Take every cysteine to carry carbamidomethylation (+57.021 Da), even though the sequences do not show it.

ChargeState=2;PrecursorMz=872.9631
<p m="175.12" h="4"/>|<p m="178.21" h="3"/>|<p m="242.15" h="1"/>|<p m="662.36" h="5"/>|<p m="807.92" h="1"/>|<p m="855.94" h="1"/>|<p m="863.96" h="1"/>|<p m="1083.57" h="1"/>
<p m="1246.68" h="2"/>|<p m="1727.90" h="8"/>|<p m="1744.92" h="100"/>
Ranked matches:
* IQQEVEIKDTETRR - strong
PTMs: none | Monoisotopic mass: 1743.9115 Da | Precursor error: +0.1 ppm | Bonds covered: 4 of 13
What each peak is: {"175.12": "y1", "662.36": "y5", "1246.68": "y10", "242.15": "b2", "1083.57": "b9", "863.96": "parent-H2O++", "1744.92": "parent"}

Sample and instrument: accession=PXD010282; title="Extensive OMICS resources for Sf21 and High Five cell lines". Species listed for the study: Spodoptera frugiperda and Trichoplusia ni. Sample conditions: strain: High Five; material: cells; extract: tryptic peptides, high pH reversed-phase prefractionated; method: MaxQuant Andromeda peak list, HCD FTMS. Digestion of the proteins employed trypsin. Fragments with a clear isotope pattern were recalculated as singly charged ions.